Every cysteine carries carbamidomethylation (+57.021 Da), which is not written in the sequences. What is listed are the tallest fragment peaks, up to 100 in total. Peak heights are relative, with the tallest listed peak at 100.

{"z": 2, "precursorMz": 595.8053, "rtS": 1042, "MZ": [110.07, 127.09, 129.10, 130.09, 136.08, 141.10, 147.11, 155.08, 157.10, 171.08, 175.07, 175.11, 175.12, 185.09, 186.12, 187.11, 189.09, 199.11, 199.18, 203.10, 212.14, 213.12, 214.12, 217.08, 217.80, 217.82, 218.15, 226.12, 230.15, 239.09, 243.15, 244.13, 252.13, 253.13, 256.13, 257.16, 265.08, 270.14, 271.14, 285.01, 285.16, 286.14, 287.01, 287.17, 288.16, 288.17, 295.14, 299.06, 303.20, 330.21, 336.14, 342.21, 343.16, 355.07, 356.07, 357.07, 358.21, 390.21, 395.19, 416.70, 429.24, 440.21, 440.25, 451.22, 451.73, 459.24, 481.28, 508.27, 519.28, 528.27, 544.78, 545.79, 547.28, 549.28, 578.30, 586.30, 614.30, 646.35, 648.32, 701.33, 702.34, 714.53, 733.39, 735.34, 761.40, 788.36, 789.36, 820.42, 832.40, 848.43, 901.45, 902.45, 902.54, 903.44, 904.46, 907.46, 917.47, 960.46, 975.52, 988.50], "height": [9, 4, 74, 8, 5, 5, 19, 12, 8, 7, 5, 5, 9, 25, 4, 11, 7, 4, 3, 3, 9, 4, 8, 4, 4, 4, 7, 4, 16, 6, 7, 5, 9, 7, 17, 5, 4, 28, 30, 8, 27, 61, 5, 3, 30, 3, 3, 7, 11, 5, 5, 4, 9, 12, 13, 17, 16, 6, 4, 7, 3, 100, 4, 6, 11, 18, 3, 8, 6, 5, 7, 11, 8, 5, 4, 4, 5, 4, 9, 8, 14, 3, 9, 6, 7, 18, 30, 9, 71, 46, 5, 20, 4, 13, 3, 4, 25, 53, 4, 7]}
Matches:
1. TTAPSSVSSTPR, 95%
Mods: none | Formula: C48H83N15O20 | Precursor mass error: +1.8 ppm | Organism: Phaffia rhodozyma
Fragment matches: {"440.21": "b5-H2O", "185.09": "b2-H2O", "917.47": "y9", "459.24": "y9++", "256.13": "b3-H2O", "820.42": "y8", "175.12": "y1", "733.39": "y7", "547.28": "y5", "988.50": "y10", "175.11": "a2", "646.35": "y6", "203.10": "b2"}
Likely co-fragmented peptide: TKGAPGEGMVSR, charge 2, m/z 595.30; its peaks: b2 230.15, b3 287.17, b4 358.21, y5 549.28, y7 735.34, y8 832.40, y9 903.44, y10 960.46

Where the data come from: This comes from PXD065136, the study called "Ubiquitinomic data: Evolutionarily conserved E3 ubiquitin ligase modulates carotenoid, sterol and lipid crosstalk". The sample comes from Phaffia rhodozyma. The sample: strain: CBS 6938; material: cells; time: 12 h culture; extract: K-ε-GG ubiquitin remnant peptide enrichment. The digest was prepared with trypsin. Peptides were fragmented with HCD and the spectra were recorded on Q Exactive HF-X.